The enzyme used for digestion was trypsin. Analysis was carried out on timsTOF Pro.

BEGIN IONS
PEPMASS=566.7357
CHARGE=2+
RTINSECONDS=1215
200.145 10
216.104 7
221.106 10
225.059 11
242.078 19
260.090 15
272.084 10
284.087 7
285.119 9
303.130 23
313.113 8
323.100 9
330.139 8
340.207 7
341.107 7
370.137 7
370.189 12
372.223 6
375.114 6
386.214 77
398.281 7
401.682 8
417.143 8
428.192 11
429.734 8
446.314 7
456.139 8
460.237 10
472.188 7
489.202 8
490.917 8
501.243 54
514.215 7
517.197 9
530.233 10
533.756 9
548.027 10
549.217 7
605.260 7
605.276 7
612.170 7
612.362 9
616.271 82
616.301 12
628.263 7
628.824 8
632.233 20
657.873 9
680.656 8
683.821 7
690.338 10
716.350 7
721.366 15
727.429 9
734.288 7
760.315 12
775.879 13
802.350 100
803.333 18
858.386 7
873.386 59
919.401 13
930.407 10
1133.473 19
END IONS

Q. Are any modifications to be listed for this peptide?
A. Yep: deamidation on N2.

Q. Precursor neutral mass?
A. 1131.457 Da, the result of (m/z minus 1.00728) times 2.

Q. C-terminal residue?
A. Arginine (R).

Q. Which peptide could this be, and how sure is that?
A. SN[Deamidated]GAWDDPNR, probability 0.98

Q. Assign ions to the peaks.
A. 802.350 -> y6, 616.271 -> y5, 386.214 -> y3, 873.386 -> y7, 501.243 -> y4, 632.233 -> b6, 242.078 -> b3-H2O, 260.090 -> b3, 428.192 -> y7-H2O^2+, 930.407 -> y8, 401.682 -> y6^2+, 313.113 -> b4-H2O, 417.143 -> internal WDD, 514.215 -> y9-H2O^2+

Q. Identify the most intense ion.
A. The signal at m/z 802.350 corresponds to y6, namely the last 6 residues (WDDPNR), charge 1+.

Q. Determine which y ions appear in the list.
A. y3, y4, y5, y6, y7 and y8.